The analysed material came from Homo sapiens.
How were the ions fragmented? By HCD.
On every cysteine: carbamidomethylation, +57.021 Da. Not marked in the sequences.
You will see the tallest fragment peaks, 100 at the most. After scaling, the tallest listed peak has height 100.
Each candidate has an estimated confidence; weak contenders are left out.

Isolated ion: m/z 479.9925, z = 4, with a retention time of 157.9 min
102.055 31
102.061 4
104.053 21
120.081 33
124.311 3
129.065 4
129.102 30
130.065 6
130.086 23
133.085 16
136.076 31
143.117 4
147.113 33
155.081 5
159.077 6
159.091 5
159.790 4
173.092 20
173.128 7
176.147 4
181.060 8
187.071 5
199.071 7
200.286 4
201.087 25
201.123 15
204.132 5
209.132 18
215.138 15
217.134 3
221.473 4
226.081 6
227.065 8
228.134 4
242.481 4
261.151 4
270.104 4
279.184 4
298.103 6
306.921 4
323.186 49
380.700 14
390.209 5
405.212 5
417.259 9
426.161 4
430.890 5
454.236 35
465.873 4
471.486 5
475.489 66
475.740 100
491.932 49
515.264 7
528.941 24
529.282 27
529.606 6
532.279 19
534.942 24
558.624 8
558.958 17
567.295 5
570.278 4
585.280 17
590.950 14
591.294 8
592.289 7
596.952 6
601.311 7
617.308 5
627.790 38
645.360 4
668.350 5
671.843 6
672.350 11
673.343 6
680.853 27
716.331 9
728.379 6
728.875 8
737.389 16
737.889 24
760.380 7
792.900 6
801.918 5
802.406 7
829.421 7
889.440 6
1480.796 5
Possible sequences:
1. QDAEIARLMEDLDRNK 0.99
Modifications: none
Elemental formula: C78H133N25O29S
Calculated monoisotopic mass: 1915.9422 Da
Share of listed intensity explained: 67%
Bonds covered: 12 of 15
From protein: Protein S100-A6 (S100A6, P06703)
Order not fixed by the main ion series: Q1-D2, A6-R7, L8-M9
Peak assignments: 102.055 [immonium E]; 104.053 [immonium M]; 129.102 [y1-H2O]; 130.086 [y1-NH3]; 147.113 [y1]; 159.077 [DA-CO internal]; 173.092 [AE-CO internal]; 187.071 [DA internal]; 201.087 [AE internal]; 209.132 [y3^2]; 226.081 [b2-H2O]; 227.065 [b2-NH3]; 261.151 [y2]; 298.103 [b3-NH3]; 323.186 [y5^2]; 380.700 [y6^2]; 417.259 [y3]; 426.161 [b4-H2O]; 454.236 [y11^3]; 475.489 [prec-H2O^4]; 475.740 [prec-NH3^4]; 491.932 [y12^3]; 515.264 [y4-NH3]; 532.279 [y4]; 534.942 [y13^3]; 558.624 [y14^3]; 567.295 [y9^2]; 570.278 [b10-H2O^2]; 590.950 [b15^3]; 627.790 [b11-H2O^2]; 645.360 [y5]; 671.843 [y11-H2O^2]; 672.350 [y11-NH3^2]; 680.853 [y11^2]; 728.379 [y12-H2O^2]; 728.875 [y12-NH3^2]; 737.389 [y12^2]; 737.889 [y12^2 M+1]; 760.380 [y6]; 792.900 [y13-H2O^2]; 801.918 [y13^2]; 889.440 [y7]